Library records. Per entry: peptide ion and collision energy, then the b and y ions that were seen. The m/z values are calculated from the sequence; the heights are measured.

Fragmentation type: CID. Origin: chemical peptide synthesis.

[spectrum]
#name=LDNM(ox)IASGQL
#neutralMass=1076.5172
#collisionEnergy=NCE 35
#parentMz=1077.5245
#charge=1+
#质荷比	相对强度	归属
343.161	1	b3+
475.251	2	y5+
490.197	6	b4+
588.335	5	y6+
603.281	18	b5+
674.318	17	b6+
735.371	4	y7+
761.350	12	b7+
818.371	12	b8+
849.413	9	y8+
946.430	100	b9+
964.440	2	y9+

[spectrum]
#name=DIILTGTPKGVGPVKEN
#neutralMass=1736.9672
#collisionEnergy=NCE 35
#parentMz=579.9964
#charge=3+
#质荷比	相对强度	归属
229.118	20	b2+
262.103	1	y2+
293.663	4	y5++
322.174	9	y6++
342.202	23	b3+
390.198	2	y3+
455.286	16	b4+
489.267	2	y4+
512.793	6	y10++
548.324	6	b11++
556.334	24	b5+
563.317	7	y11++
586.320	5	y5+
591.828	57	y12++
613.356	2	b6+
642.351	82	y13++
643.341	18	y6+
674.895	2	b14++
698.893	100	y14++
714.403	3	b7+
738.943	6	b15++
755.435	86	y15++
799.431	2	y8+
803.464	4	b16++
996.572	1	b10+
1095.641	3	b11+
1152.662	2	b12+

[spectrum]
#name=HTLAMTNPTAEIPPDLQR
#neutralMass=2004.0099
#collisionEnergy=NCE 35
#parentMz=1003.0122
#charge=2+
#质荷比	相对强度	归属
416.262	9	y3+
423.235	4	b4+
519.755	2	b10++
531.289	5	y4+
554.276	3	b5+
570.306	1	y10++
584.277	1	b11++
628.341	7	y5+
655.323	3	b6+
675.854	3	y12++
689.345	1	b13++
725.394	100	y6+
726.378	34	y13++
769.366	10	b7+
795.385	3	b15++
827.417	6	y15++
838.478	14	y7+
851.927	1	b16++
866.419	2	b8+
967.521	15	y8+
1038.504	7	b10+
1139.605	2	y10+
1167.546	12	b11+
1236.658	32	y11+
1280.630	69	b12+
1350.701	11	y12+
1377.683	2	b13+
1451.749	8	y13+
1582.789	3	y14+
1589.763	3	b15+
1653.827	2	y15+
1766.911	4	y16+
1830.906	1	b17+